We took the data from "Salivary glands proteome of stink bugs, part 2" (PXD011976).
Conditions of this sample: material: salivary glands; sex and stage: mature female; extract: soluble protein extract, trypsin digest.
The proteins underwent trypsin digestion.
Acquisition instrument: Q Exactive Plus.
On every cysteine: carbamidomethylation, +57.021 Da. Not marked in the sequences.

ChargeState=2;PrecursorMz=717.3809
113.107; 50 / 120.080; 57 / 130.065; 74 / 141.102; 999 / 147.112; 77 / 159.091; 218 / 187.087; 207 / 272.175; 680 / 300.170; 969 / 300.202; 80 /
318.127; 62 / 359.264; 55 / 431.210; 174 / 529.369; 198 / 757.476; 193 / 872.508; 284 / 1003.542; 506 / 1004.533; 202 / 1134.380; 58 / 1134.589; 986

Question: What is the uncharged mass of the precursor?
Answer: 1432.747 Da, from (m/z − 1.00728) × 2.

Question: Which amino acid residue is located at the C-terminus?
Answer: Lysine, K.

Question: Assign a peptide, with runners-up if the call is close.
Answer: IWMMDIDGLLVK
Posterior probability: 99%

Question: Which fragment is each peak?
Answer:
y10: 1134.589
b2: 300.170
a2: 272.175
y9: 1003.542
y8: 872.508
immonium W: 159.091
y5: 529.369
y7: 757.476
b3: 431.210
y1: 147.112
int. WM: 318.127
y3: 359.264

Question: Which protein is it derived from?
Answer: Malic enzyme (NEZAVI_LOCUS13784, A0A9P0HMS0), residues 367 to 378.

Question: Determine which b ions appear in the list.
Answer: b2 and b3.